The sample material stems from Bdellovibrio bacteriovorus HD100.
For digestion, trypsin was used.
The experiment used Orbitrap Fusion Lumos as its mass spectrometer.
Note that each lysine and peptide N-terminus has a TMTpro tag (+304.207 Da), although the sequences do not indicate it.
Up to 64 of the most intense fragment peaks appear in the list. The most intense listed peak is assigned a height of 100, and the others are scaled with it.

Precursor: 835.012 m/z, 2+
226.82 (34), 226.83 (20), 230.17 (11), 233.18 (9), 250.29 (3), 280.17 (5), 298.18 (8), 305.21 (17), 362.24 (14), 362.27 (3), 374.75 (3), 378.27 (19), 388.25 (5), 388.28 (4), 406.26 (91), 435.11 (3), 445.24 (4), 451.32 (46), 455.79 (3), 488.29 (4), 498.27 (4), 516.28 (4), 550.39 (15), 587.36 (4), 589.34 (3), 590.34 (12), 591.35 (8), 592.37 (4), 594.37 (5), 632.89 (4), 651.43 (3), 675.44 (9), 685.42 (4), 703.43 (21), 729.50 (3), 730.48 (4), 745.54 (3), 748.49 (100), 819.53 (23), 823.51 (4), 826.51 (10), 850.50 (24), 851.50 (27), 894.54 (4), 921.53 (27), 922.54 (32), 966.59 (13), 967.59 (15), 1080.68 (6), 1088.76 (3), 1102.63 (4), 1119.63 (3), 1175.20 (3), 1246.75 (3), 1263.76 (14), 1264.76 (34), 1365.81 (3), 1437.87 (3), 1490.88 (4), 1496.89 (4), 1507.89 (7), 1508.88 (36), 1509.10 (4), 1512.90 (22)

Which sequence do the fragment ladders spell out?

Charge 2+ and m/z 835.012 put the neutral mass of the precursor at 1668.009 Da.

Take water plus a proton (19.018) as the start and read the y series from the C-terminus:
y1 451.32: +432.30 = K(+304.21)
y2 550.39: +99.07 = V
y3 651.43: +101.04 = T
y4 748.49: +97.06 = P
y5 819.53: +71.04 = A
y6 966.59: +147.06 = F
y? 1263.76: +297.17 = a gap of unknown composition
What remains between the final y ion and the whole peptide (MH+)? 405.26 = T with the terminal +304.21

Series: b; read from: N-terminus; start: a proton (1.007):
b1 406.26: +405.25 = T with the terminal +304.21
b3 590.34: +184.08 = a gap that could be P + S
b4 703.43: +113.09 = L/I
b5 850.50: +147.07 = F
b6 921.53: +71.03 = A
b8 1119.63: +198.10 = a gap that could be P + T
MH+ - H2O - last b ion: 531.38 = a gap that could be K(+304.21) + V

Combined: T<184.08>LFAPTVK. These steps give only the mass of each gap. L is written for L/I.

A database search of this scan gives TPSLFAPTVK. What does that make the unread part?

The gap of 184.08 is PS, calculated 184.085.
Whole peptide: calculated 1668.011 Da, measured 1668.009.

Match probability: 0.99
Annotated peaks:
  280.17 internal-PSL-H2O
  298.18 internal-PSL
  305.21 cleaved tag
  378.27 a1+
  406.26 b1+
  445.24 internal-PSLF
  451.32 y1+
  516.28 internal-PSLFA
  550.39 y2+
  590.34 b3+
  651.43 y3+
  675.44 a4+
  685.42 b4-H2O+
  703.43 b4+
  730.48 y4-H2O+
  748.49 y4+
  819.53 y5+
  850.50 b5+
  921.53 b6+
  966.59 y6+
  967.59 y6+ isotope
  1119.63 b8+
  1263.76 y9+